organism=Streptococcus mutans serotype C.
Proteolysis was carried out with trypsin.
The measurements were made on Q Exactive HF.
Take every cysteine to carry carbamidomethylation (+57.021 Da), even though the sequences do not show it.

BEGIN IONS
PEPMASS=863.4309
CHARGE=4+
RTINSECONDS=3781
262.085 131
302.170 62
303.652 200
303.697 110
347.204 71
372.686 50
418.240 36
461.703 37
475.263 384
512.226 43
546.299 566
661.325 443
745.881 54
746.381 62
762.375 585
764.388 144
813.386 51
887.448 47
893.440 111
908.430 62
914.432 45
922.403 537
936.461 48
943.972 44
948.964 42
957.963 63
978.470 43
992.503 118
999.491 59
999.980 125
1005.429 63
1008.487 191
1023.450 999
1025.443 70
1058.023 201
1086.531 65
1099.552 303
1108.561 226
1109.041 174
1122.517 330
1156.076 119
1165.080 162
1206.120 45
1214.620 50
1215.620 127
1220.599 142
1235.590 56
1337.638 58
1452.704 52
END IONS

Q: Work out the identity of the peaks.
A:
ion	m/z
internal TC	262.09
b3	302.17
y3	347.20
y8-18^2	372.69
y4	418.24
y9^2	461.70
y5	475.26
y10^2	512.23
y6	546.30
y7	661.33
b13^2	745.88
b7-18	746.38
y8	762.38
b7	764.39
b8	893.44
y9	922.40
b17^2	943.97
b9	992.50
b18-18^2	999.49
b18-17^2	999.98
y10-18	1005.43
b18^2	1008.49
y10	1023.45
b19^2	1058.02
b20-18^2	1099.55
b20^2	1108.56
y11	1122.52
b21-18^2	1156.08
b21^2	1165.08
b22-17^2	1206.12
b22^2	1214.62
b11	1220.60
y12	1235.59

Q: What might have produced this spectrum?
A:
1. TVTPEHVEVIDNRPGQNEVTLVTCTDAGATAR (confidence 0.99)

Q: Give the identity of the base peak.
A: m/z 1023.450 is due to y10, that is, the last 10 residues (TCTDAGATAR), charge 1+.

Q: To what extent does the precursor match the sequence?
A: The m/z should be 863.4284 in theory, so the error is +2.9 ppm.

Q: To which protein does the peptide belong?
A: Sortase (srtA, Q7WT43), residues 182 to 213 (not unique: other genes encoding it, 23).